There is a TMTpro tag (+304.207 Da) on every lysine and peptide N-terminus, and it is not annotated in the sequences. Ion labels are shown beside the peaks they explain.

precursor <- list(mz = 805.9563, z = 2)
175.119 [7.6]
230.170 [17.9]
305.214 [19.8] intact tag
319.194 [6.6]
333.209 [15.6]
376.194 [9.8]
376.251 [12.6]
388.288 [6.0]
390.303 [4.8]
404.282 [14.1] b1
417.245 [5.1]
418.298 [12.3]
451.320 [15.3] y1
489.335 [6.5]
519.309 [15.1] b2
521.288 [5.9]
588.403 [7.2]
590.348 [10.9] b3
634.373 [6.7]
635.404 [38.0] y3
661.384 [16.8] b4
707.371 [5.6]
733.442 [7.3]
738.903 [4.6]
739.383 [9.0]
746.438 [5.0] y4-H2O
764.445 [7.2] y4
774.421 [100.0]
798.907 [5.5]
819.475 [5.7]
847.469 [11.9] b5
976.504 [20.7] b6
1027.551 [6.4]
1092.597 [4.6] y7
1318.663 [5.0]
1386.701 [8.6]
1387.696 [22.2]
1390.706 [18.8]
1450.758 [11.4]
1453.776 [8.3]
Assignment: VDAAWEPSK
Confidence: 0.99
Calculated monoisotopic mass: 1609.8961 Da | Intensity explained: 34% | Protein match: E3 ubiquitin-protein ligase MIB1 (Mib1, Q80SY4) | Taxon: Mus musculus | Precursor neutral mass: 1609.898 Da | Order taken from the database: P7-S8

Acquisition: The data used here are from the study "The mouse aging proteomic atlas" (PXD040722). In terms of species, the sample is from Mus musculus. The sample: strain: C57BL/6J; genotype: wild type; mixed in run: ages 6, 15, 24 and 30 months. The sample was digested using trypsin. Measured on Orbitrap Fusion Lumos.